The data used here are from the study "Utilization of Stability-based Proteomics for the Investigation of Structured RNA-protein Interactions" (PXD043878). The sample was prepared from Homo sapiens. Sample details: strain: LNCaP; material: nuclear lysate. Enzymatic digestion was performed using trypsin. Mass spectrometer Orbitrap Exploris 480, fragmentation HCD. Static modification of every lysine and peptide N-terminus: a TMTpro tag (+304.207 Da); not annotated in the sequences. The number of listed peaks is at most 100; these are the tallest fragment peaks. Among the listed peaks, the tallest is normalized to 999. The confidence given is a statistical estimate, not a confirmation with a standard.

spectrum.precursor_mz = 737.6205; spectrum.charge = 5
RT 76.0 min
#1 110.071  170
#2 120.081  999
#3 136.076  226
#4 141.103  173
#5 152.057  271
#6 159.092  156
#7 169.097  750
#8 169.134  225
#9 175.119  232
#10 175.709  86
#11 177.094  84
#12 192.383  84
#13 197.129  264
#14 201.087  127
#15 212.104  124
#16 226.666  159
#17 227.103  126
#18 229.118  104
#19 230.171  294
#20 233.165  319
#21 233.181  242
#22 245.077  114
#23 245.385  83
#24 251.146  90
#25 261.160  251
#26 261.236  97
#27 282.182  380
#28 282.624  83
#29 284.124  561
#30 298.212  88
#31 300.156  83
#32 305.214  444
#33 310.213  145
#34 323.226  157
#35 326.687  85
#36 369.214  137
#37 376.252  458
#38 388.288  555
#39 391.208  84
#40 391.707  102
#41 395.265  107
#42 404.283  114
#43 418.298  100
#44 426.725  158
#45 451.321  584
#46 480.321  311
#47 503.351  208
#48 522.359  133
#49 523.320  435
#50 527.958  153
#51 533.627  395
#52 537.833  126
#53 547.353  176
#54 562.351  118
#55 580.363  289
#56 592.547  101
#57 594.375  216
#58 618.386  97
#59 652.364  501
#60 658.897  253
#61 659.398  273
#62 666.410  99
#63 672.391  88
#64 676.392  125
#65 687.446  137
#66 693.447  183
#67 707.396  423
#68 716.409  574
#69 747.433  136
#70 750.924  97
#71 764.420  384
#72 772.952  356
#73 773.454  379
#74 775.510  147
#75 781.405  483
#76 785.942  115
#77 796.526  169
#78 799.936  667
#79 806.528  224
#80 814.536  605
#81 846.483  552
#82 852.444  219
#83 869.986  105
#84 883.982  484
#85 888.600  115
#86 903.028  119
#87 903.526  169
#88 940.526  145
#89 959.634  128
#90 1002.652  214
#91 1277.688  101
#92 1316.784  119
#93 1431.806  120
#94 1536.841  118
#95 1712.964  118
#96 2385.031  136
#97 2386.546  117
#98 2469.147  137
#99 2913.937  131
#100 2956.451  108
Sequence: AFEEAEKNAPAIIFIDELDAIAPKR (confident)
Mods: only the fixed ones | Chemical formula: C150[13C]21H274N34[15N]6O48 | Monoisotopic mass: 3683.0756 Da | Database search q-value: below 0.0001 | Protein match: Transitional endoplasmic reticulum ATPase (VCP, P55072) | Location: 289-313 | Observed mass: 3683.066 Da | Stretches of unproven order: E6-K7, P10-A11, A22-K24
Assigned peaks: 120.081 [imm(F)] | 799.936 [b9²⁺] | 716.409 [y10²⁺] | 846.483 [y12²⁺] | 652.364 [b3] | 883.982 [b11²⁺] | 781.405 [b4] | 376.252 [b1] | 305.214 [tag ion] | 523.320 [b2] | 707.396 [b7²⁺] | 764.420 [b8²⁺] | 282.182 [internal PAI] | 773.454 [y11²⁺ 13C] | 772.952 [y11²⁺] | 480.321 [y6²⁺] | 659.398 [y9²⁺ 13C] | 658.897 [y9²⁺] | 175.119 [y1] | 852.444 [b5] | 594.375 [y8²⁺] | 903.526 [y13²⁺ 13C] | 775.510 [y4] | 940.526 [b12²⁺] | 687.446 [y3-NH3] | 747.433 [internal AEKN] | 959.634 [y6] | 537.833 [y7²⁺] | 676.392 [internal EKN] | 1431.806 [y10] | 1316.784 [y9] | 903.028 [y13²⁺] | 888.600 [y5] | 395.265 [internal PAII] | 618.386 [internal KNA] | 298.212 [internal AII] | 300.156 [internal LDA]